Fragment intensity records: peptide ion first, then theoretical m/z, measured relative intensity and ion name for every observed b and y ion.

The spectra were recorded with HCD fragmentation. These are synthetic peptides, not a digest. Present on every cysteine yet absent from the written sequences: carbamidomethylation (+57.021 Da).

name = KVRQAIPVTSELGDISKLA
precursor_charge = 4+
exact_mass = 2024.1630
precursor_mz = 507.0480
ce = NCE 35
peak,Ion m/z,height,ion
1,203.139,151,y2
2,228.171,21,b2
3,266.179,131,y5++
4,292.187,15,b5++
5,323.692,16,y6++
6,331.234,256,y3
7,348.729,340,b6++
8,352.203,23,y7++
9,384.272,24,b3
10,397.256,298,b7++
11,408.745,66,y8++
12,418.266,732,y4
13,446.790,453,b8++
14,473.266,18,y9++
15,497.314,415,b9++
16,512.330,29,b4
17,531.350,291,y5
18,540.830,389,b10++
19,583.367,98,b5
20,605.351,1000,b11++
21,646.377,203,y6
22,661.893,61,b12++
23,690.404,64,b13++
24,696.452,665,b6
25,703.398,534,y7
26,747.917,191,b14++
27,804.459,19,b15++
28,816.483,70,y8
29,847.975,37,b16++
30,892.573,121,b8
END

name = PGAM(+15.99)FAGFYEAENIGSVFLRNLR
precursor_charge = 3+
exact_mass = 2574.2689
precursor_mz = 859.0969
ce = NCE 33
peak,Ion m/z,height,ion
1,155.081,368,b2
2,175.119,213,y1
3,226.119,524,b3
4,288.203,51,y2
5,373.154,522,b4
6,402.246,25,y3
7,409.753,11,y6++
8,502.804,17,y8++
9,520.222,161,b5
10,531.314,54,y9++
11,587.856,27,y10++
12,591.260,134,b6
13,644.878,175,y11++
14,648.281,38,b7
15,709.399,31,y12++
16,744.918,251,y13++
17,795.349,67,b8
18,809.439,214,y14++
19,890.971,368,y15++
20,958.413,25,b9
21,964.505,217,y16++
22,993.016,1000,y17++
23,1028.534,822,y18++
24,1061.621,32,y9
25,1087.455,26,b10
26,1102.068,542,y19++
27,1175.586,73,y20++
28,1211.105,38,y21++
29,1239.615,102,y22++
END

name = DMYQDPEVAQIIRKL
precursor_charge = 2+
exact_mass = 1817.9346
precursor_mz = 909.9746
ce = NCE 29
peak,Ion m/z,height,ion
1,132.102,110,y1
2,247.075,298,b2
3,260.197,107,y2
4,410.138,180,b3
5,416.298,120,y3
6,529.382,134,y4
7,583.866,377,y10++
8,641.380,110,y11++
9,642.466,104,y5
10,653.224,167,b5
11,770.525,129,y6
12,786.941,230,y13++
13,841.562,321,y7
14,844.427,127,b14++
15,940.630,99,y8
16,1166.726,1000,y10
17,1281.753,291,y11
18,1409.811,76,y12
END

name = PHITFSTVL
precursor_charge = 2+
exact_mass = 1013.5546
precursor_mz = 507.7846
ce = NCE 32
peak,Ion m/z,height,ion
1,132.102,951,y1
2,231.170,703,y2
3,235.119,1000,b2
4,348.203,457,b3
5,449.251,431,b4
6,596.319,717,b5
7,683.351,251,b6
8,784.399,802,b7
9,883.467,157,b8
END

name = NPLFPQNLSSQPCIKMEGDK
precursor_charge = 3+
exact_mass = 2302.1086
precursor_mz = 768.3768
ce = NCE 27
peak,Ion m/z,height,ion
1,147.113,90,y1
2,212.103,223,b2
3,319.161,52,y3
4,325.187,499,b3
5,472.255,285,b4
6,539.257,105,y9++
7,707.339,56,y6
8,746.860,43,y13++
9,803.882,63,y14++
10,811.410,53,b7
11,867.911,37,y15++
12,916.438,1000,y16++
13,989.972,393,y17++
14,1046.514,43,y18++
15,1077.507,298,y9
16,1292.597,53,y11
17,1379.629,48,y12
END

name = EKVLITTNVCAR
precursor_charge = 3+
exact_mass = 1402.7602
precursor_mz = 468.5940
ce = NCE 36
peak,Ion m/z,height,ion
1,175.119,417,y1
2,203.597,11,y3++
3,246.156,270,y2
4,253.131,19,y4++
5,258.145,180,b2
6,357.213,132,b3
7,406.187,1000,y3
8,470.297,193,b4
9,505.255,625,y4
10,583.381,89,b5
11,619.298,821,y5
12,684.429,14,b6
13,720.346,341,y6
14,821.393,117,y7
END

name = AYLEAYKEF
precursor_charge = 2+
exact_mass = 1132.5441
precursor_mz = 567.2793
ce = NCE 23
peak,Ion m/z,height,ion
1,166.086,214,y1
2,235.108,900,b2
3,295.129,51,y2
4,348.192,351,b3
5,420.219,8,b7++
6,423.224,166,y3
7,450.229,446,y7++
8,477.234,167,b4
9,484.740,38,b8++
10,531.761,89,y8++
11,548.271,126,b5
12,586.287,304,y4
13,657.324,608,y5
14,711.335,88,b6
15,786.367,893,y6
16,839.430,41,b7
17,899.451,1000,y7
18,968.472,268,b8
19,1062.514,32,y8
END

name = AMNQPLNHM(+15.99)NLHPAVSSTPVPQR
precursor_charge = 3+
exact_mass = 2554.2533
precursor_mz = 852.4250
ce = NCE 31
peak,Ion m/z,height,ion
1,175.119,130,y1
2,203.085,135,b2
3,317.128,168,b3
4,400.230,168,y3
5,445.186,53,b4
6,569.814,108,y11++
7,584.255,67,b10++
8,596.352,275,y5
9,655.323,46,b6
10,697.399,52,y6
11,709.327,118,b12++
12,784.431,149,y7
13,825.425,113,y15++
14,871.463,402,y8
15,893.954,79,y16++
16,970.532,222,y9
17,1041.569,76,y10
18,1056.044,299,y19++
19,1138.621,1000,y11
20,1275.680,114,y12
END

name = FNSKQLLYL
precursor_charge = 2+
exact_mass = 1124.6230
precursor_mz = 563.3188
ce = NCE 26
peak,Ion m/z,height,ion
1,132.102,231,y1
2,262.119,118,b2
3,295.165,821,y2
4,349.151,25,b3
5,359.698,55,b6++
6,408.249,24,y3
7,416.240,109,b7++
8,477.246,21,b4
9,489.785,13,y8++
10,497.771,86,b8++
11,605.304,65,b5
12,718.388,333,b6
13,777.487,35,y6
14,831.472,1000,b7
15,864.519,179,y7
16,978.562,63,y8
17,994.536,245,b8
END

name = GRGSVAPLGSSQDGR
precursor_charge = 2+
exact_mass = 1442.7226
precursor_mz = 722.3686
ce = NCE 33
peak,Ion m/z,height,ion
1,175.119,88,y1
2,214.130,102,b2
3,232.140,1000,y2
4,271.151,21,b3
5,347.167,29,y3
6,358.183,17,b4
7,457.252,75,b5
8,458.728,41,y9++
9,475.226,19,y4
10,494.246,35,y10++
11,528.289,224,b6
12,562.258,32,y5
13,649.290,28,y6
14,706.311,84,y7
15,738.426,69,b8
16,795.447,36,b9
17,819.396,21,y8
18,882.479,37,b10
19,916.448,388,y9
20,969.511,36,b11
21,987.485,193,y10
22,1086.554,30,y11
23,1097.570,30,b12
24,1173.586,25,y12
25,1212.597,666,b13
26,1230.607,175,y13
27,1269.618,36,b14
END

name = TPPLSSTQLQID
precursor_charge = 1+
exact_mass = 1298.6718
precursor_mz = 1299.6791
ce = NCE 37
peak,Ion m/z,height,ion
1,134.045,229,y1
2,199.108,985,b2
3,296.160,1000,b3
4,409.245,578,b4
5,496.277,301,b5
6,583.309,350,b6
7,812.415,337,b8
8,925.499,214,b9
END